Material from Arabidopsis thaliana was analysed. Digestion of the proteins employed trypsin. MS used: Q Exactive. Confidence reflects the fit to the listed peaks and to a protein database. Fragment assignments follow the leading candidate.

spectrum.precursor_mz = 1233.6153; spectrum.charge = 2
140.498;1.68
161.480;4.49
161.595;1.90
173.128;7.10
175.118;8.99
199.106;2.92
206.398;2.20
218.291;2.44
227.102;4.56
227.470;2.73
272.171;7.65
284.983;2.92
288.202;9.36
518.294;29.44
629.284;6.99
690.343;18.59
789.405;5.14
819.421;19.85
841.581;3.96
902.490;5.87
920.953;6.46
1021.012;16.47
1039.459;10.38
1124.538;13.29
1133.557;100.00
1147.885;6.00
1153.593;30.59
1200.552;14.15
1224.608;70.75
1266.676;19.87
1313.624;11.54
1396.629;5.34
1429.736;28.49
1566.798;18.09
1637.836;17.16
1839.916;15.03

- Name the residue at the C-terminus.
  It is arginine (R).

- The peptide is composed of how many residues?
  Residues: 22.

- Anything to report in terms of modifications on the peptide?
  None.

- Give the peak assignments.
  {"175.12": "y(1)", "288.20": "y(2)", "518.29": "y(4)", "690.34": "y(6)", "789.41": "y(7)", "902.49": "y(8)", "1153.59": "y(10)", "1266.68": "y(11)", "1429.74": "y(12)", "1566.80": "y(13)", "1637.84": "y(14)", "819.42": "y(14)(2+)", "1133.56": "y(20)(2+)", "1200.55": "b(11)", "1313.62": "b(12)", "173.13": "a(2)", "1224.61": "precursor-H2O(2+)", "199.11": "int. PE-CO", "227.10": "int. PE"}

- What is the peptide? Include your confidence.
  SLPESLSDAHYLHNLVGDTEIR
Assignment confidence: 99%